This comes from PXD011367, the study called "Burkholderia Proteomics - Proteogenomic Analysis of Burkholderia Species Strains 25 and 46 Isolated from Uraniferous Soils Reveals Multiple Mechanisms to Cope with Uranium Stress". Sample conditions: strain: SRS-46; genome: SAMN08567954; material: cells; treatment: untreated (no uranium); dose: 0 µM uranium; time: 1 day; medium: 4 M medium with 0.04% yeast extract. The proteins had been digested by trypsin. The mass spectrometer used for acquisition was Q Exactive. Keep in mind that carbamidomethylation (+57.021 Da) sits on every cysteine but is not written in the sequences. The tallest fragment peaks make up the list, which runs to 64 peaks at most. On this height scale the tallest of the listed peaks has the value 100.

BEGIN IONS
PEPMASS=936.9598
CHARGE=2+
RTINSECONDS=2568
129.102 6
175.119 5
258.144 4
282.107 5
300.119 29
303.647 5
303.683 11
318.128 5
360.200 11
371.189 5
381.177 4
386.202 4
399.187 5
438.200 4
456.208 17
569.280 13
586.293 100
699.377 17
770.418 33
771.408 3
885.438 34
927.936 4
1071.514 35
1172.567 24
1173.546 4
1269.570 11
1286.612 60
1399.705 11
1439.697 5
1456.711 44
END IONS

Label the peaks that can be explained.
175.119	y1
360.200	y3
586.293	y5
699.377	y6
770.418	y7
885.438	y8
1071.514	y9
1172.567	y10
1286.612	y11
1399.705	y12
1456.711	y13
318.128	b3
1269.570	y11-NH3
1439.697	y13-NH3
300.119	b3-H2O
399.187	b4-H2O
456.208	b5-H2O
927.936	precursor-H2O++
258.144	internal TVG
386.202	internal GINT

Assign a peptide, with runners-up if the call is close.
1) ESTVGINTWDALPENAR (99%)

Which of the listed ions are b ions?
b3.

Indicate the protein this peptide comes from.
Adenylosuccinate synthetase (purA, A0A102NDM5, Burkholderia ubonensis), residues 397 to 413.